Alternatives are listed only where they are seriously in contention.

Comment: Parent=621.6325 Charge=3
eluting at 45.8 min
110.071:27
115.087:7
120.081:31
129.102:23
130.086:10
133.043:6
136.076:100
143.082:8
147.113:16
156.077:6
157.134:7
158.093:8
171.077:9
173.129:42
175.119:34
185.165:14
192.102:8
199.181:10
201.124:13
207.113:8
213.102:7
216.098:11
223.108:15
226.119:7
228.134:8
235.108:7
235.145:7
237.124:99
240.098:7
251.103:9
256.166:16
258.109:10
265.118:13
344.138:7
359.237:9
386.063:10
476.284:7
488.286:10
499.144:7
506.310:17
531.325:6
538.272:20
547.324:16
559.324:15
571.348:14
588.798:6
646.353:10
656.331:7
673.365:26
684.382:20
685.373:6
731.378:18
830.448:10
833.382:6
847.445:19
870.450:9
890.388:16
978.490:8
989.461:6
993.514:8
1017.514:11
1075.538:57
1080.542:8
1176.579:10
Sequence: TYSTSFTPMYHAVTTR
Confidence in the match: very strong, 99%
Alternative assignments: nothing close
Molecular formula: C83H123N21O26S | Calculated monoisotopic mass: 1861.8669 Da | Mass error: +4.7 ppm | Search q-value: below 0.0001 | Observed mass: 1861.876 Da
Assignments:
110.071:27 [immonium H]
115.087:7 [?]
120.081:31 [immonium F]
129.102:23 [?]
130.086:10 [?]
133.043:6 [?]
136.076:100 [immonium Y]
143.082:8 [?]
147.113:16 [?]
156.077:6 [?]
157.134:7 [?]
158.093:8 [y1-NH3]
171.077:9 [?]
173.129:42 [int(VT-CO)]
175.119:34 [y1]
185.165:14 [?]
192.102:8 [?]
199.181:10 [?]
201.124:13 [int(VT)]
207.113:8 [int(SF-CO)]
213.102:7 [?]
216.098:11 [?]
223.108:15 [?]
226.119:7 [?]
228.134:8 [?]
235.108:7 [int(SF)]
235.145:7 [?]
237.124:99 [a2]
240.098:7 [?]
251.103:9 [?]
256.166:16 [?]
258.109:10 [?]
265.118:13 [b2]
344.138:7 [?]
359.237:9 [?]
386.063:10 [?]
476.284:7 [y4]
488.286:10 [?]
499.144:7 [?]
506.310:17 [?]
531.325:6 [?]
538.272:20 [y9(2+)]
547.324:16 [y5]
559.324:15 [?]
571.348:14 [?]
588.798:6 [y10(2+)]
646.353:10 [?]
656.331:7 [?]
673.365:26 [?]
684.382:20 [y6]
685.373:6 [?]
731.378:18 [?]
830.448:10 [?]
833.382:6 [?]
847.445:19 [y7]
870.450:9 [?]
890.388:16 [?]
978.490:8 [y8]
989.461:6 [?]
993.514:8 [?]
1017.514:11 [?]
1075.538:57 [y9]
1080.542:8 [?]
1176.579:10 [y10]
Likely interfering peptide: YSYVC(cam)PDLVK (2+, m/z 622.31): y1 147.113, b2 251.103, y5 571.348, y6 731.378, y7 830.448, y8 993.514, y9 1080.542

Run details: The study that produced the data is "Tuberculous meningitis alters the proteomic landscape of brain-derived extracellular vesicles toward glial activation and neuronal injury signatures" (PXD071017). Sampled organism(s): Oryctolagus cuniculus. Sample details: material: brain-derived extracellular vesicles. Proteins were cut into peptides with trypsin. Mass spectrometer: Orbitrap Exploris 240.